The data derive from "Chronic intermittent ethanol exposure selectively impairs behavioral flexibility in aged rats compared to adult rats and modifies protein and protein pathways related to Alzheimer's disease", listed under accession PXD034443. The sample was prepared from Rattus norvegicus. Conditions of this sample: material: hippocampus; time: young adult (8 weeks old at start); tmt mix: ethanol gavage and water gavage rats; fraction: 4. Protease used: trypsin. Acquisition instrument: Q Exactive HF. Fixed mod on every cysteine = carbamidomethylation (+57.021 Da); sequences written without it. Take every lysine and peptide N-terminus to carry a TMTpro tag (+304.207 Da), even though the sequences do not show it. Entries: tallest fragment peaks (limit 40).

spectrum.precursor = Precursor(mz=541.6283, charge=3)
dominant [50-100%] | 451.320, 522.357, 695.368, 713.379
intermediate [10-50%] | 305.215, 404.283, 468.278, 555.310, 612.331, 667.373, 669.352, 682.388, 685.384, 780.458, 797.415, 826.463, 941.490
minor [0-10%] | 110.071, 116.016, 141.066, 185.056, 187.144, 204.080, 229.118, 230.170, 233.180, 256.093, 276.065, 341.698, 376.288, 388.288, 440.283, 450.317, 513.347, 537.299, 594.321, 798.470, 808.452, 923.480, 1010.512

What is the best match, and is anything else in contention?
{"YSGTLDCAK": 0.99}

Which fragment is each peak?
y1 (451.320), y2 (522.357), y3 (682.388), y3++ (341.698), y4 (797.415), b1 (468.278), b2 (555.310), b3 (612.331), b4 (713.379), b5 (826.463), b6 (941.490), b2-H2O (537.299), b3-H2O (594.321), b4-H2O (695.368), b5-H2O (808.452), b6-H2O (923.480), a1 (440.283), a4 (685.384), a5 (798.470), internal LD (229.118), internal DC (276.065), cleaved tag (305.215)